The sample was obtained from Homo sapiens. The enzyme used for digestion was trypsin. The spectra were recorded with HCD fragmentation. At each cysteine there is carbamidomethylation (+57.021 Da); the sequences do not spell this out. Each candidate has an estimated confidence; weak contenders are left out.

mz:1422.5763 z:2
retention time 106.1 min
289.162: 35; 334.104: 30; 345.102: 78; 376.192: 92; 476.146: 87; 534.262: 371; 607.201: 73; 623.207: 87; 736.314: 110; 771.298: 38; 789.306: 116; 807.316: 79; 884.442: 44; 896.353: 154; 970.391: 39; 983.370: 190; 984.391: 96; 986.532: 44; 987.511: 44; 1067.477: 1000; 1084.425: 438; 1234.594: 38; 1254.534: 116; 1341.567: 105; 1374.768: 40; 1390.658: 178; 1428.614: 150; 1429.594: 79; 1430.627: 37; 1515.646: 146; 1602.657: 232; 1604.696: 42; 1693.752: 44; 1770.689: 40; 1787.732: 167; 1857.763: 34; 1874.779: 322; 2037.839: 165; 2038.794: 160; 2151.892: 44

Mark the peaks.
y2 +NR (289.162), y3 +S (376.192), y5 +GT (534.262), y7 +SD (736.314), y8 +C (896.353), y9 +S (983.370), y10 +T (1084.425), y12 +GI (1254.534), y13 +S (1341.567), y14 +S (1428.614), y15 +S (1515.646), y16 +S (1602.657), y18 +GQ (1787.732), y19 +S (1874.779), y20 +Y (2037.839), b6 (607.201), b8 +SL (807.316), b9 +Y (970.391), y18-NH3 (1770.689), y19-NH3 (1857.763), b8-H2O (789.306), int DSM (334.104)

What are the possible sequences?
ASDSMDSLYSGQSSSSGITSCSDGTSNR (99%)

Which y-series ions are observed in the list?
y2, y3, y5, y7, y8, y9, y10, y12, y13, y14, y15, y16, y18, y19 and y20.

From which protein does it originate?
SAM domain-containing protein SAMSN-1 (SAMSN1, Q9NSI8), residues 122 to 149.